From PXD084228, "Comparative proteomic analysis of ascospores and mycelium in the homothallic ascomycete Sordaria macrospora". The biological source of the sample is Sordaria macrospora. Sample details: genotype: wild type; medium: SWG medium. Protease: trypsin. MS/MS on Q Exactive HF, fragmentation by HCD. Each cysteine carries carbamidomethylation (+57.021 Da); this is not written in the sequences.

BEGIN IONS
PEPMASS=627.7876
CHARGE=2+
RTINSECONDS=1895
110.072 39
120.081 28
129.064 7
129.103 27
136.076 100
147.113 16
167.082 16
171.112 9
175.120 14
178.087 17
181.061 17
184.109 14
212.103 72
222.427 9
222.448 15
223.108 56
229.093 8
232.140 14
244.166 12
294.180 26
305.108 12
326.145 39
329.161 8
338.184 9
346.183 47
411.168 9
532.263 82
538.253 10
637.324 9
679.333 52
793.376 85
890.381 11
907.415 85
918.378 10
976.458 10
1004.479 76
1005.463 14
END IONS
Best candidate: YSPNNFWNGR
Confidence: almost certain
Mods: none; Chemical formula: C57H75N17O16; Calculated mass: 1253.5578 Da; Error: +2.3 ppm; Bond coverage: 8 of 9; Taxon: Sordaria macrospora; Observed mass: 1253.561 Da; Order taken from the database: Y1-S2
Fragment ions: y1+ = 175.12, y2+ = 232.14, y3+ = 346.18, y4+ = 532.26, y5+ = 679.33, y6+ = 793.38, y7+ = 907.42, y8+ = 1004.48, y3-NH3+ = 329.16, y7-NH3+ = 890.38, a2+ = 223.11, int. PN-CO = 184.11, int. PN = 212.10, int. NN = 229.09, int. PNN = 326.15, imm(F) = 120.08, imm(Y) = 136.08